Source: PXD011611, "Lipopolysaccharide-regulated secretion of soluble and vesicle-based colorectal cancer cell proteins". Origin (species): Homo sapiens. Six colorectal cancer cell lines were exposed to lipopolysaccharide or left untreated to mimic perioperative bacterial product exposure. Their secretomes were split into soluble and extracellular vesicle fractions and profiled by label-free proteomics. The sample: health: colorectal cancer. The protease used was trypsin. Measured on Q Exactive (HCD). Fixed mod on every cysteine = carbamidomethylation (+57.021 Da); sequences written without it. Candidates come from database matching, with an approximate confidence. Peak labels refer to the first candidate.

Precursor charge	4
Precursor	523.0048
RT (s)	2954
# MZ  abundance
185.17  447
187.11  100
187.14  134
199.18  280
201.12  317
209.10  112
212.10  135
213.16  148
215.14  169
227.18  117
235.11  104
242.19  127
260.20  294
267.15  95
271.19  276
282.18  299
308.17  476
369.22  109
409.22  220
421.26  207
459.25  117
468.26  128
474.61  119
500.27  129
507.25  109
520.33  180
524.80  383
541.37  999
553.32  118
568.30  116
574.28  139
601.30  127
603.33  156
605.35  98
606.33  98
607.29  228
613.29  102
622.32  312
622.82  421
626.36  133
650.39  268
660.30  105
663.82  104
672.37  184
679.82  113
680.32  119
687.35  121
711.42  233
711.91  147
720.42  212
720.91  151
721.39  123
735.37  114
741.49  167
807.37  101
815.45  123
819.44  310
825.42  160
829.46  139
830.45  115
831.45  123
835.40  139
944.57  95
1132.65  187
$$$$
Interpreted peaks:
y3+ +SFR	409.22
y5+ +KL	650.39
y6++ +S	369.22
y8++ +FD	500.27
y11++ +DED	679.82
y6-NH3+	720.42
y10-H2O++	613.29
y11++ M+1	680.32
Best match: NM(ox)IKEVDEDFDSKLSFR
Estimated confidence: 0.90
Other candidates: none found
Formula: C90H141N23O32S; Calculated monoisotopic mass: 2087.9834 Da; Error: +3.2 ppm; Intensity explained: 11%